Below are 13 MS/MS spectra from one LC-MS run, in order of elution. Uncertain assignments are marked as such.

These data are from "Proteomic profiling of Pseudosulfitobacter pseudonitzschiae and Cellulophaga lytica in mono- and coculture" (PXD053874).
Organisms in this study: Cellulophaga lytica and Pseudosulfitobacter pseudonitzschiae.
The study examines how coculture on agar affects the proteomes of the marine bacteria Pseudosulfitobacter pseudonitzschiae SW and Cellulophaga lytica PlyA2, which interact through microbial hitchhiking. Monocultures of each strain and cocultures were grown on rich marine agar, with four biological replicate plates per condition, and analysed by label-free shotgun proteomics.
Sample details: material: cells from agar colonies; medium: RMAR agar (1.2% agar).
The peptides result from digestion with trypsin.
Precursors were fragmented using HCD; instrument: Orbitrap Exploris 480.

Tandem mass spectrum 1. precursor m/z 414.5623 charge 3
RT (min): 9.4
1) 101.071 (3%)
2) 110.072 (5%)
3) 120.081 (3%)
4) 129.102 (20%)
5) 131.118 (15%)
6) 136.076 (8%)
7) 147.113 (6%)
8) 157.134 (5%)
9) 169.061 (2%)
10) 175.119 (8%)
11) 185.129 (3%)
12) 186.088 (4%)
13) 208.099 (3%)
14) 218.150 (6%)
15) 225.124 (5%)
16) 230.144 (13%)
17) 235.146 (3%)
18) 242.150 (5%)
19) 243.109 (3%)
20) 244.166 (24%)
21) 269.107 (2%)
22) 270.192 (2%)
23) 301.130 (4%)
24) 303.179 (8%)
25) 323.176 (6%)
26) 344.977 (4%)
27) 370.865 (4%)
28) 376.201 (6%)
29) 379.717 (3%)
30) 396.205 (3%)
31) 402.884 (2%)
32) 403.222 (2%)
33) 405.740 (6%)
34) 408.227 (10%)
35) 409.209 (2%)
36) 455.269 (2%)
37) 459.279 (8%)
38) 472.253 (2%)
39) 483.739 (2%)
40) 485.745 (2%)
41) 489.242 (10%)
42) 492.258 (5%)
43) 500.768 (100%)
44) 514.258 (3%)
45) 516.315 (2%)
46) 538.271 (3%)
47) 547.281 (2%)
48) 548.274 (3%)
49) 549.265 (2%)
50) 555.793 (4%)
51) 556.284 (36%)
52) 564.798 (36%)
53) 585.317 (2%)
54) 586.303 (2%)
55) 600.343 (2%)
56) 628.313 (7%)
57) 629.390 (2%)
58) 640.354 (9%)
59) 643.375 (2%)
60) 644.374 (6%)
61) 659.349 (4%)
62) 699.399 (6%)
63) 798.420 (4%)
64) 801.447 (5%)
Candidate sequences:
#1 LQGQGIADQRR, 99%
Mods: none
Formula: C50H88N20O17
Monoisotopic mass: 1240.6636 Da
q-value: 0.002
Annotated peaks:
101.07  Q immonium
157.13  internal-IA-CO
175.12  y1
185.13  internal-IA
186.09  internal-QG
225.12  b2-NH3
230.14  y3(2+)
242.15  b2
243.11  internal-GQG
323.18  y5(2+)
379.72  y6(2+)
408.23  y7(2+)
459.28  y3
472.25  y8(2+)
492.26  y9-NH3(2+)
500.77  y9(2+)
555.79  y10-H2O(2+)
564.80  y10(2+)
628.31  y5-NH3
798.42  y7-NH3

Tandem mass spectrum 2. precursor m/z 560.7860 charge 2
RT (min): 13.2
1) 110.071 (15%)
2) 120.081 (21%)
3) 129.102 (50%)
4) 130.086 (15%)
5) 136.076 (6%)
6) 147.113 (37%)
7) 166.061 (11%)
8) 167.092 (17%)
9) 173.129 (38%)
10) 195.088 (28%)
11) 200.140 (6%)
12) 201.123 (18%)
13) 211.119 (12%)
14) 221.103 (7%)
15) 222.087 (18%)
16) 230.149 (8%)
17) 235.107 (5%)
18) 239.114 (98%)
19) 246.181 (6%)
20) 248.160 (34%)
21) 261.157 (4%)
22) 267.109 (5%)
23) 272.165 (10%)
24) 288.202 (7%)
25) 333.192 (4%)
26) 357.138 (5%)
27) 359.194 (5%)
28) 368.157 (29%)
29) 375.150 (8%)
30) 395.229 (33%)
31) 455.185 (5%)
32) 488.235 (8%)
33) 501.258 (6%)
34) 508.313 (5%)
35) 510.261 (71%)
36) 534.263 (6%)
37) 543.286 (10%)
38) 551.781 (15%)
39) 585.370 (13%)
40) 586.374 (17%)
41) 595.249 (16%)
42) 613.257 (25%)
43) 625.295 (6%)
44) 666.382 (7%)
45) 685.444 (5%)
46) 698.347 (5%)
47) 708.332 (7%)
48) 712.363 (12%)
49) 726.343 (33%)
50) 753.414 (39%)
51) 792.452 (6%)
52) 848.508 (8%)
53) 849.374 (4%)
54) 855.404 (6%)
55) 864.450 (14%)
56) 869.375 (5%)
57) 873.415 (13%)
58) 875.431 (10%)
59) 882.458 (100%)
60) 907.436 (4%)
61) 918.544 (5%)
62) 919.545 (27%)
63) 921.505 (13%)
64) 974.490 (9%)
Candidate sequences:
#1 THESSAIFTK, 99%
Mods: none
Formula: C49H77N13O17
Monoisotopic mass: 1119.5560 Da
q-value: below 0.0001
Annotated peaks:
110.07  H immonium
120.08  F immonium
129.10  y1-H2O
130.09  y1-NH3
147.11  y1
211.12  a2
221.10  b2-H2O
230.15  y2-H2O
239.11  b2
248.16  y2
267.11  internal-HE
359.19  internal-SSAI
368.16  b3
375.15  internal-ESSA
395.23  y3
455.19  b4
501.26  y9-H2O(2+)
508.31  y4
510.26  y9(2+)
551.78  precursor-H2O(2+)
595.25  b6-H2O
613.26  b6
666.38  y6
698.35  a7
708.33  b7-H2O
726.34  b7
753.41  y7
855.40  b8-H2O
864.45  y8-H2O
873.42  b8
882.46  y8

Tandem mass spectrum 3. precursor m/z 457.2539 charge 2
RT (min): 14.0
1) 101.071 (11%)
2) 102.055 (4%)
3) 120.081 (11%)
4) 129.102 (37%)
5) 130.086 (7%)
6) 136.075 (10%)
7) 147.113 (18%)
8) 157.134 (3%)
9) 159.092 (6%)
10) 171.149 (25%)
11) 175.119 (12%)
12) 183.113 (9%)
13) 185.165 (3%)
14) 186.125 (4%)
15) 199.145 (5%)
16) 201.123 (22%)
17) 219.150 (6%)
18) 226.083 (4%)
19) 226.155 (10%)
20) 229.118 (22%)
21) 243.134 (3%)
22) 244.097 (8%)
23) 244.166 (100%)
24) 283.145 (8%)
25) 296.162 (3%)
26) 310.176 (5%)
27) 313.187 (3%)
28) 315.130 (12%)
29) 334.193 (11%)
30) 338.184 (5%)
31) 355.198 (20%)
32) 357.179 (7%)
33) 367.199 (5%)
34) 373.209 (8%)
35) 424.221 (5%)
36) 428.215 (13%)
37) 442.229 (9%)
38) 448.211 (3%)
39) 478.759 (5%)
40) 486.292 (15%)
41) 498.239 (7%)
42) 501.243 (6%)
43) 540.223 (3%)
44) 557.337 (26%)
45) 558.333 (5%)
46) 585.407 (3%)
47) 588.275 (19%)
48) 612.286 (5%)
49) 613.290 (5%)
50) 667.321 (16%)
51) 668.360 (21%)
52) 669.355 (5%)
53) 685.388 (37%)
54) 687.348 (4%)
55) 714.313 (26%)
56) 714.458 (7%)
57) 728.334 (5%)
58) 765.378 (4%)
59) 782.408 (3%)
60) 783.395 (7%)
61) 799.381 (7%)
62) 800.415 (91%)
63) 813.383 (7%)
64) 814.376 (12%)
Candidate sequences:
#1 LGADALEPK, 99%
Mods: none
Formula: C40H68N10O14
Monoisotopic mass: 912.4916 Da
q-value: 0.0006
Annotated peaks:
102.06  E immonium
129.10  y1-H2O
130.09  y1-NH3
147.11  y1
226.16  y2-H2O
244.17  y2
315.13  internal-GADA
355.20  y3-H2O
357.18  b4
373.21  y3
428.22  b5
486.29  y4
782.41  y8-H2O
783.40  y8-NH3
800.42  y8

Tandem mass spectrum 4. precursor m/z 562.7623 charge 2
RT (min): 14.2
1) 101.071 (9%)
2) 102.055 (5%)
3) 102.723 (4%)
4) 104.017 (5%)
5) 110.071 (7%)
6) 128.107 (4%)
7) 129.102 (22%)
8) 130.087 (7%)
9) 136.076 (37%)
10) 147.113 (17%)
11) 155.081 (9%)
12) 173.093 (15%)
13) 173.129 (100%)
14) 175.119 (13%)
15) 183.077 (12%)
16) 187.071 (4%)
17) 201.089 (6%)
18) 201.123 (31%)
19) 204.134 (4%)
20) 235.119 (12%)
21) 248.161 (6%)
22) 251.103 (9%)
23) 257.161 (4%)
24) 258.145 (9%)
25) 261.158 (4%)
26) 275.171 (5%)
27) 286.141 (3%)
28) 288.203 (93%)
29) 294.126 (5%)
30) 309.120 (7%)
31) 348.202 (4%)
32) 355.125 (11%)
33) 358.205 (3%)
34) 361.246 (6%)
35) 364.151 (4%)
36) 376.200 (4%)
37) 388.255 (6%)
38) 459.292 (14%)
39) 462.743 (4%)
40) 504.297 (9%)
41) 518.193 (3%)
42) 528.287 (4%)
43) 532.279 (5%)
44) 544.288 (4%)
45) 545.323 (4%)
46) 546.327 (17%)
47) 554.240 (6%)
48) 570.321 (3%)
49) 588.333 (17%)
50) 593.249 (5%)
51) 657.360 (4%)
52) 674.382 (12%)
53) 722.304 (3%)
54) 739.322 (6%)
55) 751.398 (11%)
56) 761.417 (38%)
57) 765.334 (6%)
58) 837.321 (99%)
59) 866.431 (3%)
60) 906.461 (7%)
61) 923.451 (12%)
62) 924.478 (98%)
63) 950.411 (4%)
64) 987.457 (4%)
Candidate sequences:
#1 C[+71.0371]FRDEDLR, 90%
Annotated peaks:
102.06  E immonium
175.12  y1
288.20  y2
294.13  a2
532.28  y4
554.24  precursor-NH3(2+)
593.25  b4
722.30  b5
837.32  b6
950.41  b7
Likely co-fragmented peptide: EAGDYEALQK (2+, m/z 562.27): y1 147.11, b2 201.09, y2 275.17, y3 388.26, y4 459.29, y5 588.33, y6 751.40, y7 866.43, y8 923.45

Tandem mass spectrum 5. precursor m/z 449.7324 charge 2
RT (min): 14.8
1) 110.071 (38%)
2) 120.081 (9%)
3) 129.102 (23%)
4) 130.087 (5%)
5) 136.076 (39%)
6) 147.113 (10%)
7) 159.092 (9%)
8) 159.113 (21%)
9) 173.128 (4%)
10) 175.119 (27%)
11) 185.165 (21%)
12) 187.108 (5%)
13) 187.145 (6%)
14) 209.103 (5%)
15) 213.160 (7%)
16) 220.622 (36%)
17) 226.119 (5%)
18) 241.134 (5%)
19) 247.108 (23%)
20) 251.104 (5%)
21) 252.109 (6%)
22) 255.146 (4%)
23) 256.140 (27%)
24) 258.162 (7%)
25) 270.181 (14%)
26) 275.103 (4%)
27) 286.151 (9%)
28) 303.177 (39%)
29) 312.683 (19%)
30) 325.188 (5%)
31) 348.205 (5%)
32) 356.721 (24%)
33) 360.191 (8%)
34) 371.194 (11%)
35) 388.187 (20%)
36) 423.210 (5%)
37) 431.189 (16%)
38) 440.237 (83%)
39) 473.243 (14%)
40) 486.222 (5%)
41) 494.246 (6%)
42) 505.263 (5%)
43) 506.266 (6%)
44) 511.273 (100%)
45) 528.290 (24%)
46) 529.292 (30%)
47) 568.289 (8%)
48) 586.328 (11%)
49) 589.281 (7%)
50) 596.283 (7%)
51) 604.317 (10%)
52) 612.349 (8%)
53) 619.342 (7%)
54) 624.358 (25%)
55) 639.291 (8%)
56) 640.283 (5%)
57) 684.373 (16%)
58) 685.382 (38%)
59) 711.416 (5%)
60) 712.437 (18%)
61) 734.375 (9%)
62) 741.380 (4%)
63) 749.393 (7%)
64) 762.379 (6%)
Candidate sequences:
#1 [Gln->pyro-Glu]-QYLAHQR, 99%
Mods: cyclisation to pyroglutamate on the N-terminus
Formula: C40H59N13O11
Monoisotopic mass: 897.4457 Da
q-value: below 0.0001
Annotated peaks:
110.07  H immonium
136.08  Y immonium
175.12  y1
209.10  internal-AH
247.11  a2
256.14  y4(2+)
275.10  b2
286.15  y2-NH3
303.18  y2
312.68  y5(2+)
360.19  a3
388.19  b3
423.21  y3-NH3
440.24  y3
494.25  y4-NH3
511.27  y4
568.29  a5
596.28  b5
624.36  y5
Likely co-fragmented peptide: NHPHLYLGGSPR (3+, m/z 449.90): b2 252.11, y5 473.24, b4 486.22, y6 586.33, y7 749.39

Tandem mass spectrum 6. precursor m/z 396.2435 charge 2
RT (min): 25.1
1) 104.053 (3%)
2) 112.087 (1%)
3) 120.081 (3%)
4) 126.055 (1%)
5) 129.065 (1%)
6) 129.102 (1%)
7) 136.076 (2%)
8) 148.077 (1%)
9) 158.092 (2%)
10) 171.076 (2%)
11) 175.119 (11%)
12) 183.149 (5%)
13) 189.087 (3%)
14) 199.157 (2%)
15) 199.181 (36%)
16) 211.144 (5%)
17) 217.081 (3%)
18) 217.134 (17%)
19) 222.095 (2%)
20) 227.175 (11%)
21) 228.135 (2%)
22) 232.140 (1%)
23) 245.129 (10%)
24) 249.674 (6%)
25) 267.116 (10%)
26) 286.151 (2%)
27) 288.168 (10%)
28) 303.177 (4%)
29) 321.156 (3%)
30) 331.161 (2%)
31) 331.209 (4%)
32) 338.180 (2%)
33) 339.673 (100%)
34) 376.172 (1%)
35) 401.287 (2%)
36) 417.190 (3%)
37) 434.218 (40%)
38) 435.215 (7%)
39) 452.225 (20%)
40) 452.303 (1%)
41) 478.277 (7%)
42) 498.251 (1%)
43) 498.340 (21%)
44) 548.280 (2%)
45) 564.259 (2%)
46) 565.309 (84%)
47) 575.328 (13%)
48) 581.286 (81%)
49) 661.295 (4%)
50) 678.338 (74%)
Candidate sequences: no reliable match

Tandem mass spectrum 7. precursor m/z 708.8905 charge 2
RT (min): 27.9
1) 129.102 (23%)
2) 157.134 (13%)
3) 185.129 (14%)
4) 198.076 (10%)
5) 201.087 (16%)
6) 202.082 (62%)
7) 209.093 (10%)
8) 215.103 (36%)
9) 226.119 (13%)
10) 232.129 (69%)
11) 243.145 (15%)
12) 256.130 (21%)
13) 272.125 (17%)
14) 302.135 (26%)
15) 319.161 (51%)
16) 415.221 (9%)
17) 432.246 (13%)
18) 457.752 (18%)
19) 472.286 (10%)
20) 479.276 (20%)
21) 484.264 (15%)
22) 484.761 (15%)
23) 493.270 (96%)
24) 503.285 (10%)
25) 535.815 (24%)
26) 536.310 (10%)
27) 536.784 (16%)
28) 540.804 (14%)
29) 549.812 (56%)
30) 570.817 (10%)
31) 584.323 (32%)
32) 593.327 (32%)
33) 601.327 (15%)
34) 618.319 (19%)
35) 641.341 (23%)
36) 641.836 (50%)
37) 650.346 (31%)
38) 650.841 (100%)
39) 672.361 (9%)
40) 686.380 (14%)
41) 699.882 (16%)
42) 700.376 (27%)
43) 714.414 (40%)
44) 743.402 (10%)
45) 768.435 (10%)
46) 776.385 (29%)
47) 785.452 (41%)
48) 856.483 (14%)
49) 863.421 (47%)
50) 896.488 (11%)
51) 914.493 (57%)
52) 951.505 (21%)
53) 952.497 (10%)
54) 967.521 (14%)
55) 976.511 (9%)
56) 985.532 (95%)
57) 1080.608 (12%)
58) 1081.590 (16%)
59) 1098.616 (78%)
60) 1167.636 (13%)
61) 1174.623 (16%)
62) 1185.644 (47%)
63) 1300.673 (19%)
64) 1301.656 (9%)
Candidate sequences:
#1 NKKTELAEALSNV, 99%
Mods: none
Formula: C60H105N17O22
Monoisotopic mass: 1415.7620 Da
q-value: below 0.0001
Annotated peaks:
157.13  internal-LA-CO
185.13  internal-LA
201.09  internal-AE
202.08  internal-SN
215.10  y2-NH3
226.12  b2-NH3
232.13  y2
243.15  b2
272.13  internal-AEA
302.14  y3-NH3
319.16  y3
415.22  y4-NH3
432.25  y4
457.75  b8(2+)
472.29  b4
484.26  b9-H2O(2+)
484.76  b9-NH3(2+)
493.27  b9(2+)
503.29  y5
540.80  b10-H2O(2+)
549.81  b10(2+)
584.32  b11-H2O(2+)
593.33  b11(2+)
601.33  b5
641.34  b12-H2O(2+)
641.84  b12-NH3(2+)
650.35  b12(2+)
699.88  precursor-H2O(2+)
700.38  precursor-NH3(2+)
714.41  b6
785.45  b7
896.49  b8-H2O
914.49  b8
967.52  b9-H2O
985.53  b9
1080.61  b10-H2O
1081.59  b10-NH3
1098.62  b10
1167.64  b11-H2O
1174.62  y11
1185.64  b11
Likely co-fragmented peptide: NPAIYHVGVPTISGTGAEVSR (3+, m/z 709.04): y6 618.32, y8 776.39, y9 863.42, b9 951.51, y10 976.51

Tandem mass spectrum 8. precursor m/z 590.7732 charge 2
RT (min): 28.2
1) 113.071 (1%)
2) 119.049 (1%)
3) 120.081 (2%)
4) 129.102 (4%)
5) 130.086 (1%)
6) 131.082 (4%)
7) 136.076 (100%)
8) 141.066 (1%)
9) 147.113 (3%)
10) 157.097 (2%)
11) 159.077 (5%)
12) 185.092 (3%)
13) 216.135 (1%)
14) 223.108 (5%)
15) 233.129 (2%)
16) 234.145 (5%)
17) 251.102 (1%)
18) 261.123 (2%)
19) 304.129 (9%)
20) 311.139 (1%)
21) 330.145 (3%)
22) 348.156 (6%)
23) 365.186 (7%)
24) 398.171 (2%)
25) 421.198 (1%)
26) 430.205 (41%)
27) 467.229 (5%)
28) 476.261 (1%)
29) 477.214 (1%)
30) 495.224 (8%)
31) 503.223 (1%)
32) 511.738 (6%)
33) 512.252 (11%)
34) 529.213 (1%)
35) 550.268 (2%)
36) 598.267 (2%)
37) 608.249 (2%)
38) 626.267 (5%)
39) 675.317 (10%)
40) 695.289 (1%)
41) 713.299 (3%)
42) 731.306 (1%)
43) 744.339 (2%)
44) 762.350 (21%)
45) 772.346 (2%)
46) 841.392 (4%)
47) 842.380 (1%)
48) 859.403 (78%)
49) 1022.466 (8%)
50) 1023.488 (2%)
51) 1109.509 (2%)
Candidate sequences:
#1 ASYPSYFMSK, 99%
Mods: none
Formula: C55H77N11O16S
Monoisotopic mass: 1179.5270 Da
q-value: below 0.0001
Annotated peaks:
120.08  F immonium
129.10  y1-H2O
130.09  y1-NH3
131.08  a2
136.08  Y immonium
141.07  b2-H2O
147.11  y1
157.10  internal-PS-CO
159.08  b2
185.09  internal-PS
216.14  y2-H2O
223.11  internal-SY-CO
233.13  internal-YP-CO
234.15  y2
251.10  internal-SY
261.12  internal-YP
304.13  b3-H2O
311.14  internal-YF
348.16  y3-NH3
365.19  y3
398.17  internal-SYF
421.20  y7-H2O(2+)
430.21  y7(2+)
495.22  y4-NH3
503.22  y8-NH3(2+)
511.74  y8(2+)
512.25  y4
529.21  internal-SYFM
626.27  internal-PSYFM
675.32  y5
713.30  internal-PSYFMS
744.34  y6-H2O
762.35  y6
841.39  y7-H2O
842.38  y7-NH3
859.40  y7
1022.47  y8
1109.51  y9

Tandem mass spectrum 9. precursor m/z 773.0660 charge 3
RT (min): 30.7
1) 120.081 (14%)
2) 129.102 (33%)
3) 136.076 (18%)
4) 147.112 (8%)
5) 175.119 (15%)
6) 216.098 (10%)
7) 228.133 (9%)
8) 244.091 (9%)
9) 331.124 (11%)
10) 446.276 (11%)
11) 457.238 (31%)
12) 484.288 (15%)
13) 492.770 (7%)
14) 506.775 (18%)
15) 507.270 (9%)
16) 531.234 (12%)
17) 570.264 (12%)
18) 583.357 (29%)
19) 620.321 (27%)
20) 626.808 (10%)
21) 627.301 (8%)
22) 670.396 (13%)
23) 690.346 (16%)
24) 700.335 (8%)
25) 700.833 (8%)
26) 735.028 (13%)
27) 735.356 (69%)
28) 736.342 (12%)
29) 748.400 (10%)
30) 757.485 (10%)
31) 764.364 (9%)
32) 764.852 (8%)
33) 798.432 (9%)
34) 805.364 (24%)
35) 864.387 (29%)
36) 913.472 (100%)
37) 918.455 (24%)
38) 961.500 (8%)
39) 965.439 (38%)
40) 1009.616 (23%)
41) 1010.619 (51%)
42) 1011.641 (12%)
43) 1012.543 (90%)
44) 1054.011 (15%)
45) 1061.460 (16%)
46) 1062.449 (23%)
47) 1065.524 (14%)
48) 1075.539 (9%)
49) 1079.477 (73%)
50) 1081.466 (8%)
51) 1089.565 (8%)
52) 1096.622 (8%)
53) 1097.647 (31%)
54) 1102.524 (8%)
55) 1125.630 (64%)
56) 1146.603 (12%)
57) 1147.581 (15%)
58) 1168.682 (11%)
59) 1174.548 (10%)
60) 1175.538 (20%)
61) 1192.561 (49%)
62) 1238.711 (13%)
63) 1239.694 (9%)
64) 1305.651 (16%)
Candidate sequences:
#1 RLVDVSQDVIINTEDC[+71.0371]GTLR, 90%
Annotated peaks:
175.12  y1
216.10  internal-SQ
228.13  internal-IN
244.09  internal-QD
331.12  internal-SQD
446.28  y4
457.24  b8(2+)
484.29  b4
506.78  b9(2+)
531.23  y9-H2O(2+)
583.36  b5
620.32  y5
670.40  b6
735.36  y6
864.39  y7
913.47  b8
965.44  y8
1012.54  b9
1061.46  y9-H2O
1062.45  y9-NH3
1079.48  y9
1125.63  b10
1174.55  y10-H2O
1175.54  y10-NH3
1192.56  y10
1238.71  b11
1305.65  y11

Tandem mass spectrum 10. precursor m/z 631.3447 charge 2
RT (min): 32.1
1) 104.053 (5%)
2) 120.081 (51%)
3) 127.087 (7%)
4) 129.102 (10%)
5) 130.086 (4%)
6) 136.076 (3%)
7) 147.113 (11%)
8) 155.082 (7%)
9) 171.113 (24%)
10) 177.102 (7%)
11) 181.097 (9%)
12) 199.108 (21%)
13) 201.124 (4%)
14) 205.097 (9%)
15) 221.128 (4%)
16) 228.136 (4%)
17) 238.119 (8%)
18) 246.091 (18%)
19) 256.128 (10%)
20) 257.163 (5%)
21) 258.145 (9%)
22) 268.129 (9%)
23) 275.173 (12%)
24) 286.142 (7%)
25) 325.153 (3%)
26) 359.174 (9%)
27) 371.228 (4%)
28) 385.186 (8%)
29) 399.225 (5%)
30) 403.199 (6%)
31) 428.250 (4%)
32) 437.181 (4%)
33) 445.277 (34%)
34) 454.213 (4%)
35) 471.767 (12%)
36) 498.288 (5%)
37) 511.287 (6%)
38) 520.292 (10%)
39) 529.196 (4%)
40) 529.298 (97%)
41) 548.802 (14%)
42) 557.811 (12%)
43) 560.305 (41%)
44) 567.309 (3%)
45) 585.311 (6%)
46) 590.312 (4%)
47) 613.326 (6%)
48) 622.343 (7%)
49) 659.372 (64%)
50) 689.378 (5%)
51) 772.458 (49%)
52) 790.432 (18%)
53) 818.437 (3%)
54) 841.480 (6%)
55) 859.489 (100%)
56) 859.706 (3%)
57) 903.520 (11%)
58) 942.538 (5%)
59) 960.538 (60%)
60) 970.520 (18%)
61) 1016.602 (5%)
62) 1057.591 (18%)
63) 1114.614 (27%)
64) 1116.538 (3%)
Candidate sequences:
#1 FGPTSLVDGLQK, 99%
Mods: none
Formula: C57H92N14O18
Monoisotopic mass: 1260.6714 Da
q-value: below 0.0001
Annotated peaks:
120.08  F immonium
127.09  internal-GP-CO
129.10  y1-H2O
130.09  y1-NH3
147.11  y1
155.08  internal-GP
171.11  internal-GL
177.10  a2
181.10  internal-PT-H2O
199.11  internal-PT
201.12  internal-SL
205.10  b2
238.12  internal-GPT-H2O
256.13  internal-GPT
257.16  y2-H2O
258.15  y2-NH3
268.13  internal-PTS-H2O
275.17  y2
286.14  internal-PTS
371.23  y3-NH3
385.19  b4-H2O
399.23  internal-PTSL
403.20  b4
428.25  y4-NH3
445.28  y4
471.77  y9-H2O(2+)
520.29  y10-H2O(2+)
529.30  y10(2+)
548.80  y11-H2O(2+)
557.81  y11(2+)
560.31  y5
622.34  precursor-H2O(2+)
659.37  y6
772.46  y7
841.48  y8-H2O
859.49  y8
960.54  y9
1057.59  y10
1114.61  y11

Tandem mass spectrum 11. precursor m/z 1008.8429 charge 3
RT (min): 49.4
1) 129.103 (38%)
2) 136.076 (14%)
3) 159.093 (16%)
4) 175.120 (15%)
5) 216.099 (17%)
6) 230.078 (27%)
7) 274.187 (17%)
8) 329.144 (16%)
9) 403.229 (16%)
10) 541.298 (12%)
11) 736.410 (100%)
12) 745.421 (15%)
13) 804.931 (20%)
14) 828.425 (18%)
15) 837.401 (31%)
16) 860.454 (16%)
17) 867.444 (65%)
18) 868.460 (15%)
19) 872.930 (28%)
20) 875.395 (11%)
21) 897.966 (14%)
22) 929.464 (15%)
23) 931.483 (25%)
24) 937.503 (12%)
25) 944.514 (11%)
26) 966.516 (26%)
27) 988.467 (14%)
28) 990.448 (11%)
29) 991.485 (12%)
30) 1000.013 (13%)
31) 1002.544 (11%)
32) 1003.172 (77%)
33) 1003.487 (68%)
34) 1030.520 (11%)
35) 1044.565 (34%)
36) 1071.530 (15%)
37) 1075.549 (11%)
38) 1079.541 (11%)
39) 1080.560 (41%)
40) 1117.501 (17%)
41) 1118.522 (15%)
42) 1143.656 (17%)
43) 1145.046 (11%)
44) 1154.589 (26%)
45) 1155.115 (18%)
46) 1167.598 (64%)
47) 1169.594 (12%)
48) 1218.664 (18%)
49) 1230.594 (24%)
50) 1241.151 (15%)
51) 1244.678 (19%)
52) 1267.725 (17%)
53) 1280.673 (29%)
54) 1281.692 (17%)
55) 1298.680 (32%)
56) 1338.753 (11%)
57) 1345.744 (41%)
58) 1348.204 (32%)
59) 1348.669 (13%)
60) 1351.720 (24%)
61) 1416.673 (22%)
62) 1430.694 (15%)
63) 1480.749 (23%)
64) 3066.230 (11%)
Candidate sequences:
#1 NTDEEKSALELWKEALSNVMPHVEVR, 99%
Mods: none
Formula: C131H210N36O44S
Monoisotopic mass: 3023.5022 Da
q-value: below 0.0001
Annotated peaks:
159.09  W immonium
175.12  y1
216.10  b2
274.19  y2
403.23  y3
736.41  y6
804.93  y14(2+)
837.40  b14(2+)
867.44  y7
872.93  b15(2+)
897.97  y15(2+)
929.46  b16(2+)
966.52  y8
988.47  b9
1003.17  precursor-NH3(3+)
1079.54  b19(2+)
1080.56  y9
1117.50  b10
1145.05  b20(2+)
1154.59  y20(2+)
1167.60  y10
1218.66  y21(2+)
1230.59  b11
1280.67  y11
1351.72  y12
1416.67  b12
1480.75  y13

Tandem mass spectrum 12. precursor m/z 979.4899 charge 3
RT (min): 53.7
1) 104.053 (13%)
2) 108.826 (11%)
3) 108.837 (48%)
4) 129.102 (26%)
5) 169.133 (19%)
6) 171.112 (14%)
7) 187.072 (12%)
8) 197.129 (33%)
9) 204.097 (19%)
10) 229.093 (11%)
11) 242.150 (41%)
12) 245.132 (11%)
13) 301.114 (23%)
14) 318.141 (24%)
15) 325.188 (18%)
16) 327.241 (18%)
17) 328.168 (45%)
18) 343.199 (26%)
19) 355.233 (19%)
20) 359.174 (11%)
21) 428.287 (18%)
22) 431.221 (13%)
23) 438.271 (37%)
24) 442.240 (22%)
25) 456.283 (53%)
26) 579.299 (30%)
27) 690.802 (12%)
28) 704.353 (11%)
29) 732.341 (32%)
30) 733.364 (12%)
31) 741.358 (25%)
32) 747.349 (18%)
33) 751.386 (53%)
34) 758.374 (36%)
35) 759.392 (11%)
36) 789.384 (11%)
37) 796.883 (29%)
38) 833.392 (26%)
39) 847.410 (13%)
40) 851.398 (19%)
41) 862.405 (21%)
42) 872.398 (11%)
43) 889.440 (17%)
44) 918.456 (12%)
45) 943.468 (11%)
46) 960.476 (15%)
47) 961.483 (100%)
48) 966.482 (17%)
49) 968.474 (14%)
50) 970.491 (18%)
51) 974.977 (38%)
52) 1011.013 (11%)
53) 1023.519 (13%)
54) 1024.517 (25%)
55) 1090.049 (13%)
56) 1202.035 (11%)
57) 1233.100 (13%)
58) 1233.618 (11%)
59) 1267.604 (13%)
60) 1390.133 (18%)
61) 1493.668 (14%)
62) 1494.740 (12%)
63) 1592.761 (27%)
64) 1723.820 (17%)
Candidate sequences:
#1 AGILTPIDGVDEGEHVTMLVMPVMLNNA, 90%
Mods: none
Formula: C127H210N32O41S3
Monoisotopic mass: 2935.4493 Da
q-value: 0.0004
Annotated peaks:
104.05  M immonium
187.07  y2-NH3
204.10  y2
242.15  b3
301.11  y3-NH3
318.14  y3
327.24  a4
328.17  internal-VMP
355.23  b4
359.17  internal-MLN
428.29  a5
431.22  y4
438.27  b5-H2O
456.28  b5
741.36  y7-NH3
758.37  y7
872.40  y8-NH3
889.44  y8
918.46  b18(2+)
974.98  b19(2+)
1024.52  b20(2+)
1090.05  b21(2+)

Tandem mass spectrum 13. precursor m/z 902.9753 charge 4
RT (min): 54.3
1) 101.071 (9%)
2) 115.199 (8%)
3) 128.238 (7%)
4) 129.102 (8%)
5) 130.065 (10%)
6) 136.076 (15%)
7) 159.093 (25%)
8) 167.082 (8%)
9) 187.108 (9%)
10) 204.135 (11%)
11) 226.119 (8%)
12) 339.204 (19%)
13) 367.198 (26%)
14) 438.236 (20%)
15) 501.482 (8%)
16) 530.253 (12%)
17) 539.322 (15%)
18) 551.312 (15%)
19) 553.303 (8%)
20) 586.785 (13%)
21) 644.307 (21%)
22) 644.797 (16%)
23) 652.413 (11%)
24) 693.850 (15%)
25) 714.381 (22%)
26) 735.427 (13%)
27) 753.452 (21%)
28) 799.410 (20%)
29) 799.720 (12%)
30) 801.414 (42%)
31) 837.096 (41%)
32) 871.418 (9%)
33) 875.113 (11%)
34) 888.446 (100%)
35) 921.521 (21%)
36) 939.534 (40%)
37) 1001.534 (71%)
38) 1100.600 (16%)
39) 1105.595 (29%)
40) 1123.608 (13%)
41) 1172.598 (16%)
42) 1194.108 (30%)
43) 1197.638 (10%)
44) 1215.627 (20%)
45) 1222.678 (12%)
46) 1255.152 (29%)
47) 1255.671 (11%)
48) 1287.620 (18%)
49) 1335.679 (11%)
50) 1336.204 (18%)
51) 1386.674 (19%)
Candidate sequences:
#1 LPQLSLTWPSVPEFHKDAYALDVLSSYLAYGK, 98%
Mods: none
Formula: C171H254N38O48
Monoisotopic mass: 3607.8603 Da
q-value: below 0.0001
Annotated peaks:
101.07  Q immonium
129.10  y1-H2O
136.08  Y immonium
159.09  W immonium
187.11  y2-NH3
204.14  y2
226.12  internal-PQ
339.20  b3
367.20  y3
438.24  y4
539.32  b5
551.31  y5
652.41  b6
714.38  y6
753.45  b7
801.41  y7
837.10  b22(3+)
871.42  y8-NH3
888.45  y8
921.52  b8-H2O
939.53  b8
1001.53  y9
1100.60  y10
1105.60  b10-H2O
1123.61  b10
1194.11  y21(2+)
1197.64  b21(2+)
1215.63  y11
1222.68  b11
1255.15  b22(2+)
1335.68  y24(2+)